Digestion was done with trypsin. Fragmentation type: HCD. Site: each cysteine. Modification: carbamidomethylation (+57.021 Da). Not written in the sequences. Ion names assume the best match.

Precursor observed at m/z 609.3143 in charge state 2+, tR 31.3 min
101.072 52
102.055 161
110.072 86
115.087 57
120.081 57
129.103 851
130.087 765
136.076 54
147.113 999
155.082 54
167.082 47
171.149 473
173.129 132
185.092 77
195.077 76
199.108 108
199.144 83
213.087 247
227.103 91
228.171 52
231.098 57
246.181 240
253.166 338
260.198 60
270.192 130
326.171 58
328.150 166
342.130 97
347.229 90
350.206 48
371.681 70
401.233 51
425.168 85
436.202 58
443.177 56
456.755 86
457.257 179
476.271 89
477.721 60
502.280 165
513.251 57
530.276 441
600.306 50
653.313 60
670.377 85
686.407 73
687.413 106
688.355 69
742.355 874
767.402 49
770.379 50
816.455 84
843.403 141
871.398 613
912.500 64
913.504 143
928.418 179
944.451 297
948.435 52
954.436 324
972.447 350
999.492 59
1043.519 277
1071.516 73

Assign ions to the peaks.
y1: 147.11
y2: 246.18
y3: 347.23
y4: 476.27
y6: 688.36
y8: 948.44
b2: 270.19
b3: 401.23
b4: 530.28
b6: 742.36
b6^2+: 371.68
b7: 871.40
b7^2+: 436.20
b8: 972.45
b9: 1071.52
y1-18: 129.10
y1-17: 130.09
y2-18: 228.17
b2-17: 253.17
b4-17: 513.25
b8-18: 954.44
b8-18^2+: 477.72
a4: 502.28
a7: 843.40
a8: 944.45
a9: 1043.52
precursor-18^2+: 600.31
int(PD-28): 185.09
int(EP-28): 199.11
int(PD): 213.09
int(EP): 227.10
int(ET): 231.10
int(EPD): 342.13
int(PDET): 443.18
immonium E: 102.06

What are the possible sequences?
IRMEPDETVK (high)

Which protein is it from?
UV excision repair protein RAD23 homolog A (Rad23a, P54726), residues 17 to 26.

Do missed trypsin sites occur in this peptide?
Missed cleavage count: 1; located after R2.

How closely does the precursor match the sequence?
The deviation from the calculated m/z of 609.3134 is +1.5 ppm.

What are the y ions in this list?
y1, y2, y3, y4, y6 and y8.